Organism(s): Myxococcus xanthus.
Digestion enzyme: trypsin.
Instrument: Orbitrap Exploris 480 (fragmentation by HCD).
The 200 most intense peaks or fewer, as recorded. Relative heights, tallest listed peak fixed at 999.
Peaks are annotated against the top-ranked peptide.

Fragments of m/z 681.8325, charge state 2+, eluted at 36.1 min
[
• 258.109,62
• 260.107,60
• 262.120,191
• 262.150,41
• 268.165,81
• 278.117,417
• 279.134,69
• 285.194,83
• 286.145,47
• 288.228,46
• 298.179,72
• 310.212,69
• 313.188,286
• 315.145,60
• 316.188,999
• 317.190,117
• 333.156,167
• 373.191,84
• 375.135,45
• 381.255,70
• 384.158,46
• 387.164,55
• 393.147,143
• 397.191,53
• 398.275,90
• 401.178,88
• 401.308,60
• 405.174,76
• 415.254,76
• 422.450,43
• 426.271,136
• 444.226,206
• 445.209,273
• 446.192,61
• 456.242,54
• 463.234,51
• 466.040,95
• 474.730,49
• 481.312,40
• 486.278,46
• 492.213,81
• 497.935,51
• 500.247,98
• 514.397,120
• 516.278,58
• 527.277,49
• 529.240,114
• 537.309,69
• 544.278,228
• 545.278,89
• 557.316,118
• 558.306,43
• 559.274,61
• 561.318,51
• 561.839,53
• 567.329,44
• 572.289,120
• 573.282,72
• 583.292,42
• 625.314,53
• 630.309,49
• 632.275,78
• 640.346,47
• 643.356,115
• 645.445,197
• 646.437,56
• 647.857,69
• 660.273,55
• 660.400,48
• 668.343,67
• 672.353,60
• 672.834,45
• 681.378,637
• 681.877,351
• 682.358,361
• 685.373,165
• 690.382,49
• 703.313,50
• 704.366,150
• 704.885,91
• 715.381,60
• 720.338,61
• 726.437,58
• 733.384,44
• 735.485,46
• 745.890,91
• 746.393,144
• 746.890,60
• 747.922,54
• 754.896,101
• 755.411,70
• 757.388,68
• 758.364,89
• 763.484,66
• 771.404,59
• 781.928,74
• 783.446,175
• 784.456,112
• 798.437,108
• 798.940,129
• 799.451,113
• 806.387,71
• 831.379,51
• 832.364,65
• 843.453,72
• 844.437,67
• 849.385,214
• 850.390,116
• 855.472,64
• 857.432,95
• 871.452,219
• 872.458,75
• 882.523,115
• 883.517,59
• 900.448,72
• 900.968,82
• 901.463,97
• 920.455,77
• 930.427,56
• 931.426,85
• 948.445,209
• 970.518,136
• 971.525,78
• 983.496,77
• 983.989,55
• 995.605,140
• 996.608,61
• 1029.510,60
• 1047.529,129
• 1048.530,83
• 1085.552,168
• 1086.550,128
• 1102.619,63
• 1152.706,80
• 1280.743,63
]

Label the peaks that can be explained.
y2 (278.117) | b4 (313.188) | b8 (871.452) | b10 (1085.552) | b7 (685.373) | y3 (393.147) | b5 (426.271) | b9 (970.518) | b10+i (1086.550) | b6 (557.316) | a5 (398.275) | a4 (285.194) | y4 (492.213) | b9+i (971.525) | b8+i (872.458) | a8 (843.453) | b7-NH3 (668.343) | y2-H2O (260.107) | y3-H2O (375.135) | precursor-H2O²⁺ (672.834)

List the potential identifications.
IGAALMQWVDVC[+57.0215], 99%
Apparently also in the isolation window: FNAITDVEGVLVGHSTLIR, charge 3, m/z 681.04; its peaks: b2 (262.120) | b3 (333.156) | y7 (783.446) | y8 (882.523) | y9 (995.605) | y12 (1280.743)